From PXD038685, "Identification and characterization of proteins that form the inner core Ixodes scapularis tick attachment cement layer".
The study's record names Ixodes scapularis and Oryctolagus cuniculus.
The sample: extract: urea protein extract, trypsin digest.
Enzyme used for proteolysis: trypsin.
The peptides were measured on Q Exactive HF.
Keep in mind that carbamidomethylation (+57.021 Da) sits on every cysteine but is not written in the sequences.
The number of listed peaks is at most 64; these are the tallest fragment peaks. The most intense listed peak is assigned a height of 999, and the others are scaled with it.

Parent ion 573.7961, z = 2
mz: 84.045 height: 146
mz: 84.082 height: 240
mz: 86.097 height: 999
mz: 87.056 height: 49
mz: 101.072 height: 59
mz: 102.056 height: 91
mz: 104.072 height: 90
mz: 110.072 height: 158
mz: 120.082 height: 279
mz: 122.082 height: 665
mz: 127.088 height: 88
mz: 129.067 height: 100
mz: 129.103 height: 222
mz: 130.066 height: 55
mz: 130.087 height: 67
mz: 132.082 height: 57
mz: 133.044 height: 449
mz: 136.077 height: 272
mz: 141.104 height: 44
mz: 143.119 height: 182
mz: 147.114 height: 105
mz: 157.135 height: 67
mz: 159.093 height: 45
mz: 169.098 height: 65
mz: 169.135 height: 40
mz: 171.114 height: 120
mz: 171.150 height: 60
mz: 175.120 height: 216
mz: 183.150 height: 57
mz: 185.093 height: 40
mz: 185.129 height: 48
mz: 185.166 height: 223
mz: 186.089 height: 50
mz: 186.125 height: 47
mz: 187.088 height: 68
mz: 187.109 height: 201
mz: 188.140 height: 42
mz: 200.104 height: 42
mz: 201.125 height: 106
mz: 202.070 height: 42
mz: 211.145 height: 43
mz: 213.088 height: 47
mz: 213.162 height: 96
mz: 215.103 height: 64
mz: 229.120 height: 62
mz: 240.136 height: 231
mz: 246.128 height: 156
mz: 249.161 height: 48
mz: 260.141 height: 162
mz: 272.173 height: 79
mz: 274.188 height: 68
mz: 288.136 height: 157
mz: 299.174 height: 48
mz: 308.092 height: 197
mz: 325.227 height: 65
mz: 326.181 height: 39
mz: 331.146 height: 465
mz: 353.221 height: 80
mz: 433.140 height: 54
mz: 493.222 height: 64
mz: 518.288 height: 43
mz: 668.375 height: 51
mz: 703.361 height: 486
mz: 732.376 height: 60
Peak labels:
y1+ 175.120
y4+ 493.222
y6+ 703.361
b2+ 171.114
b3+ 331.146
a2+ 143.119
L/I immonium 86.097
C(cam) immonium 133.044
Sequences that fit:
#1 GLCIPLSACR, secure, 98%
Modifications: only the fixed ones
Theoretical neutral mass: 1145.5685 Da
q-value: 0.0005
From protein: Secreted protein, putative (IscW_ISCW015500, B7QP12)
Measured neutral mass: 1145.578 Da
Residues whose order the peaks leave open: G1-L2, P5-L6, S7-C9